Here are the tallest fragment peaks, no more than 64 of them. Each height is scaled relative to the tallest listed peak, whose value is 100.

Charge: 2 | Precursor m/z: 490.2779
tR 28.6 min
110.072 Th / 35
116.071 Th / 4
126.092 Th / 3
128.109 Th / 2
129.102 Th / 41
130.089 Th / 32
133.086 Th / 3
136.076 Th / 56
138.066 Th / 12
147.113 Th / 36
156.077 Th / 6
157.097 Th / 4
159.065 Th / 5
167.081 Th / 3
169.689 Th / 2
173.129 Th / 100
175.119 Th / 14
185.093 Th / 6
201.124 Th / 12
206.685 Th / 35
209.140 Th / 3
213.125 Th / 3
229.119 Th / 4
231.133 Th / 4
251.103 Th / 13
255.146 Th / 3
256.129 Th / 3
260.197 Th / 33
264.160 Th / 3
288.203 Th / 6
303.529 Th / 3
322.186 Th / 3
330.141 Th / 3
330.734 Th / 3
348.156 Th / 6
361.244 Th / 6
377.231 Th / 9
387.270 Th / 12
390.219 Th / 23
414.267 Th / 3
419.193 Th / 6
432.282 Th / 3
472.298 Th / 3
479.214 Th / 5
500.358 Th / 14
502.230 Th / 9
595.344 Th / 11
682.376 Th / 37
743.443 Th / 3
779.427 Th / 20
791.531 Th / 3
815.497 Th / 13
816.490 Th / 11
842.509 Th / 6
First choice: SLPSYATLK - very high, 99%
Mods: none; Precursor mass error: +2.7 ppm; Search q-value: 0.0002; Precursor neutral mass: 978.541 Da
Fragment ions: 129.102: y1-H2O; 136.076: Imm-Y; 147.113: y1; 157.097: PS-CO internal; 167.081: PS-H2O internal; 173.129: a2; 185.093: PS internal; 201.124: b2; 251.103: SY internal; 260.197: y2; 348.156: PSY internal; 361.244: y3; 390.219: y7++; 414.267: y4-H2O; 419.193: PSYA internal; 432.282: y4; 595.344: y5; 682.376: y6; 779.427: y7

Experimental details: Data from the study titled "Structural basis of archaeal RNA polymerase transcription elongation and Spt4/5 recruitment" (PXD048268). The sample under study is from Pyrococcus furiosus. Proteins were proteolysed with trypsin. Source instrument: Q Exactive HF.